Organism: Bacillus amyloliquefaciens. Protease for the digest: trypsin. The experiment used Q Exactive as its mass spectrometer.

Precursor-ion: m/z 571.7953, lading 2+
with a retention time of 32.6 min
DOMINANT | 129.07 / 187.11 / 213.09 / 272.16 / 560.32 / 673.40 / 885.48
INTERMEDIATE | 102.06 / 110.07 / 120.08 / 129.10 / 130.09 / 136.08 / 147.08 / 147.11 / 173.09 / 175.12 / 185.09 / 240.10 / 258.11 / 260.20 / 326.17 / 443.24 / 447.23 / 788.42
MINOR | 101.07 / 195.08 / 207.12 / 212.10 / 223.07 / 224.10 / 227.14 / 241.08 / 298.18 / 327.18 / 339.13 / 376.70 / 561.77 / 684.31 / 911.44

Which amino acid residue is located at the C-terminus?
Arginine (R)

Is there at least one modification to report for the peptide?
No, none.

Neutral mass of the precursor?
1141.576 Da, i.e. (m/z − 1.00728) × 2.

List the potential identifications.
EQPDIINASR [confident, 99%]

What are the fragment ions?
101.07 Q immonium | 102.06 a1 | 175.12 y1 | 185.09 int PD-CO | 213.09 int PD | 240.10 b2-H2O | 241.08 b2-NH3 | 258.11 b2 | 326.17 int PDI | 443.24 y8++ | 447.23 y4 | 560.32 y5 | 673.40 y6 | 788.42 y7 | 885.48 y8

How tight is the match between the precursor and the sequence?
Calculated m/z 571.7937 implies an error of +2.9 ppm.

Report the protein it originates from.
Signal recognition particle protein (ffh, A0AAP7NAG6), residues 389 to 398.

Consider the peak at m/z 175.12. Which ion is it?
It is y1 at m/z 175.12: the last residue (R), charge 1+.

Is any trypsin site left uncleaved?
It has none.